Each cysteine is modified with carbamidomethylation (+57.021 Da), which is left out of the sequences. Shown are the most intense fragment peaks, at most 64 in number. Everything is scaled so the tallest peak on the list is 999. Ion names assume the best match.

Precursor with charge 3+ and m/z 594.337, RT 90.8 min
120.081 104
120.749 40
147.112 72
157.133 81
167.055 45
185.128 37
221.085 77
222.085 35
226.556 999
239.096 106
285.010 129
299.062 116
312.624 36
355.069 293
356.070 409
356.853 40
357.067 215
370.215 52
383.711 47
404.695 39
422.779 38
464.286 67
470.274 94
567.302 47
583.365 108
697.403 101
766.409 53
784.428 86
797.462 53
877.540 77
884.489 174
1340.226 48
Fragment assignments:
120.081 imm(F)
147.112 y1+
383.711 b7-H2O++
464.286 y4+
470.274 b4+
583.365 b5+
697.403 b6+
766.409 b7-H2O+
784.428 b7+
797.462 y7+
884.489 y8+
Candidate sequences:
1) RIEALNSLSSFVFGLK	confident, 99%
Modified residues: none
Calculated monoisotopic mass: 1779.9883 Da
Bond coverage: 8 of 15
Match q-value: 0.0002
Measured neutral mass: 1779.989 Da
Order not shown by the fragments: R1-A4, S10-V12, F13-L15

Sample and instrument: Sample organism: Fomitopsis pinicola. Proteolytic enzyme: trypsin. Spectrometer: Orbitrap Exploris 480.